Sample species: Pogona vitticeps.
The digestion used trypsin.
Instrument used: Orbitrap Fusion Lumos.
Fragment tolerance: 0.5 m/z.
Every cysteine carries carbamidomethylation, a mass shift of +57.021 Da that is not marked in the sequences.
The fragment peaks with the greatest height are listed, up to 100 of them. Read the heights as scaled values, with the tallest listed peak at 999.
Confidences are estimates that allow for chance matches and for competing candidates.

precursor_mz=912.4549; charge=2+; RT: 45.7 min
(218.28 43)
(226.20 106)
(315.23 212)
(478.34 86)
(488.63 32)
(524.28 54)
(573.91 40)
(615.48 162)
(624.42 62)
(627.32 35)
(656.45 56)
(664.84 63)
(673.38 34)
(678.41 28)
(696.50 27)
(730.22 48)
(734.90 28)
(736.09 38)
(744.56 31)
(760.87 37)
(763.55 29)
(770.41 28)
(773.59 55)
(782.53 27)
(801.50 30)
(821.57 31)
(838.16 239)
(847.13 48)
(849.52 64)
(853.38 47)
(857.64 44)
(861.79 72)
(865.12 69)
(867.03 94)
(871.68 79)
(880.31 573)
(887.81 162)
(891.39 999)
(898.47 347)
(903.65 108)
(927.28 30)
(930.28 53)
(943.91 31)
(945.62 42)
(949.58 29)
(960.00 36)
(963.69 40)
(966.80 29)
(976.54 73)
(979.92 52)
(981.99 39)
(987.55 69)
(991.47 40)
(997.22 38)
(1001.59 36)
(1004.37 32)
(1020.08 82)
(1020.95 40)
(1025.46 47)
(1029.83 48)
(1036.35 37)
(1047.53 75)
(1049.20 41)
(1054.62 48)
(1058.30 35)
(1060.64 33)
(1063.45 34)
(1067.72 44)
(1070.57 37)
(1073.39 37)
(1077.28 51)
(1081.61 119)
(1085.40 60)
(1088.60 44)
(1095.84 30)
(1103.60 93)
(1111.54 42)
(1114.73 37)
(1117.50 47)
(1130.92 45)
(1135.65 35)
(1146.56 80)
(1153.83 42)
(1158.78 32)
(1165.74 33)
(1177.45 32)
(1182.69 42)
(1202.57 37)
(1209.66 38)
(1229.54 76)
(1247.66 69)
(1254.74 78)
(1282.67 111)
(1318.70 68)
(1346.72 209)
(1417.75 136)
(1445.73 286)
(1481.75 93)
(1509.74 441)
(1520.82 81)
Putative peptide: M(+15.99)RPPEGYEAVTVYPKA (prob. 0.99)
Modified residues: oxidation on M1
Explained intensity: 24%
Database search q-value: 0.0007
Ion assignments:
y2+: 218.28
y3+: 315.23
y4+: 478.34
b11-H2O++: 615.48
b5+: 627.32
a6+: 656.45
y6+: 678.41
precursor-H2O++: 903.65
b8+: 976.54
b9+: 1047.53
b10+: 1146.56
b11-H2O+: 1229.54
b11+: 1247.66
a12+: 1318.70
b12+: 1346.72
a13+: 1481.75
b13+: 1509.74
y14+: 1520.82